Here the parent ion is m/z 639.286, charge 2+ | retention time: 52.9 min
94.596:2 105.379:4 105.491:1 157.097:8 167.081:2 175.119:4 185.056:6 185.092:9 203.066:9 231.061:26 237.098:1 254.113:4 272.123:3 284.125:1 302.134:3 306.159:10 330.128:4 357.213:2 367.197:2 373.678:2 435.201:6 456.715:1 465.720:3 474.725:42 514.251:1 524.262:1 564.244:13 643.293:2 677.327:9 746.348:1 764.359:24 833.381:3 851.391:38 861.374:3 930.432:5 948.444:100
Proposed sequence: DDVPSSIEEMR, very high
Elemental formula: C51H84N14O22S | Bonds covered: 9 of 10 | Organism: Segatella baroniae | Observed mass: 1276.557 Da | Stretches of unproven order: none
Fragment annotation:
int(PS-CO)	157.097
int(PS-H2O)	167.081
y1	175.119
int(PS)	185.092
a2	203.066
b2	231.061
int(PSS-H2O)	254.113
int(PSS)	272.123
a3	302.134
y2	306.159
b3	330.128
y6-H2O²⁺	373.678
y3	435.201
y8-H2O²⁺	465.720
y8²⁺	474.725
int(PSSIE)	514.251
y9²⁺	524.262
y4	564.244
int(PSSIEE)	643.293
y5	677.327
y6-H2O	746.348
y6	764.359
y7-H2O	833.381
y7	851.391
y8-H2O	930.432
y8	948.444

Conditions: This one is from Segatella baroniae B14. Experimental condition: strain: B14; material: cells; medium: M2-B. Proteins were cut into peptides with trypsin. Spectra were recorded on Q Exactive HF using HCD fragmentation.